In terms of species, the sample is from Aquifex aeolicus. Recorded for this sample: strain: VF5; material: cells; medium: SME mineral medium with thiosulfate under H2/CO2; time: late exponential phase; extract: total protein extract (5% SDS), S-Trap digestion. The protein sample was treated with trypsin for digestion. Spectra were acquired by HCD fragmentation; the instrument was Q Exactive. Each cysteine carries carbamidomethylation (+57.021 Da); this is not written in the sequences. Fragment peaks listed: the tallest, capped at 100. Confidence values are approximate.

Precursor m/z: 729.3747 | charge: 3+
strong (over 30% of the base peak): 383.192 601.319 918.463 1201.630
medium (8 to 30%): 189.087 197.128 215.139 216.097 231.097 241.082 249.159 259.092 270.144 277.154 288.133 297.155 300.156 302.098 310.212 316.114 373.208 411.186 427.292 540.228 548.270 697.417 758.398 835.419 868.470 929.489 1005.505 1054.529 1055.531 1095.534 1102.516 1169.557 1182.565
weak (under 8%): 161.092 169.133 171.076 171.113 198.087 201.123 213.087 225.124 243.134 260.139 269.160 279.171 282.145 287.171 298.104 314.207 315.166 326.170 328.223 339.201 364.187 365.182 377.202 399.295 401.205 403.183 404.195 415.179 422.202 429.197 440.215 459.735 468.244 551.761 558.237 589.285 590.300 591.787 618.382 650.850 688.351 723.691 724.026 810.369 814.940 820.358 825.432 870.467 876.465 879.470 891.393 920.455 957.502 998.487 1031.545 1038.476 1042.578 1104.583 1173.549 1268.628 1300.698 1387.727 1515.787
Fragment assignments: 198.087 (int(GAS-H2O)), 216.097 (int(GAS)), 231.097 (a2), 241.082 (b2-H2O), 259.092 (b2), 282.145 (int(EGI-H2O)), 298.104 (b3-H2O), 300.156 (int(EGI)), 315.166 (int(GASV)), 316.114 (b3), 326.170 (int(PVE)), 377.202 (y3), 401.205 (a4), 411.186 (b4-H2O), 429.197 (b4), 540.228 (b5-H2O), 558.237 (b5), 601.319 (y10(2+)), 618.382 (y5), 650.850 (y11(2+)), 723.691 (precursor-NH3(3+)), 724.026 (precursor-NH3(3+) iso1), 758.398 (y14(2+)), 814.940 (y15(2+)), 876.465 (y7), 879.470 (y16(2+)), 1005.505 (y8), 1104.583 (y9), 1201.630 (y10), 1300.698 (y11), 1387.727 (y12), 1515.787 (y14)
Possible peptides:
- EEGIEIGASVPVEEELKTEK, 99%
Modified residues: none; Chemical formula: C94H156N22O37; Share of listed intensity explained: 38%; Organism: Aquifex aeolicus; Measured neutral mass: 2185.102 Da; Order not shown by the fragments: G7-A8, L16-K17, T18-K20
Likely interfering peptide: ITLVIPQVSSSTGR, 2+, precursor 729.42. Ions: 215.139 (b2), 328.223 (b3), 427.292 (b4), 918.463 (y9), 1031.545 (y10)